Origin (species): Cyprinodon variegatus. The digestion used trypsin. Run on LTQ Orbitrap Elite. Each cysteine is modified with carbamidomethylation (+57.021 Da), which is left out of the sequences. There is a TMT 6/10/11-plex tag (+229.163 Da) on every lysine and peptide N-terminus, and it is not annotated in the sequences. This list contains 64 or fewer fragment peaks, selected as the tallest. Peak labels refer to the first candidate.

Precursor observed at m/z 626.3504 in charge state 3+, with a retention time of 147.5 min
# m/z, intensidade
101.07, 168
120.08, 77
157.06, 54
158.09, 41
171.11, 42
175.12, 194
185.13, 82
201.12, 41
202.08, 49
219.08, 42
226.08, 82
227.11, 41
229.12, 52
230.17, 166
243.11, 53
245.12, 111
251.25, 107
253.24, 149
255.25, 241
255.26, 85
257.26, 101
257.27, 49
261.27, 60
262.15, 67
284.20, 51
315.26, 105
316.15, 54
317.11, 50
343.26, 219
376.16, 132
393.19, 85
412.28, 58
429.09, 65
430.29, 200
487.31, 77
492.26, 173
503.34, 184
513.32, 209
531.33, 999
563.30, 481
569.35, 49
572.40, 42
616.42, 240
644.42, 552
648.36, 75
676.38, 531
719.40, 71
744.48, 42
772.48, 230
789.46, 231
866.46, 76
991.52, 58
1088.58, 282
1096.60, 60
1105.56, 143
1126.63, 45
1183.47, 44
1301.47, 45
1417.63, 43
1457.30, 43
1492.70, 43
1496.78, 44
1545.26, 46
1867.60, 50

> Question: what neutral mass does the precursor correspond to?
Computed: 1876.029 Da. Method: (m/z − 1.00728) × 3.

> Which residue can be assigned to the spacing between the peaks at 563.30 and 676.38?
Observed difference: 113.08. Matching residue: leucine or isoleucine (L/I). Residue mass: 113.08.

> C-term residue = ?
Residue: arginine (R).

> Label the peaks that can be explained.
ion	m/z
y(1)	175.12
y(2)	262.15
y(3)	393.19
y(4)	492.26
y(5)	563.30
y(6)	676.38
y(7)	789.46
y(9)	991.52
y(10)	1105.56
b(1)	343.26
b(2)	430.29
b(3)	531.33
b(4)	644.42
b(5)	772.48
b(8)	1088.58
y(1)-NH3	158.09
y(2)-NH3	245.12
y(3)-NH3	376.16
b(2)-H2O	412.28
b(3)-H2O	513.32
a(1)	315.26
a(3)	503.34
a(4)	616.42
a(5)	744.48
internal AV	171.11
internal IA	185.13
internal DI-CO	201.12
internal NS	202.08
internal MS	219.08
internal DI	229.12
internal QN	243.11
internal IAV	284.20
internal SDI	316.15
internal NSD	317.11
immonium Q	101.07
whole tag	230.17

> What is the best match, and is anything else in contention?
LSTIQNSDIIAVMSR
Assignment confidence: 99%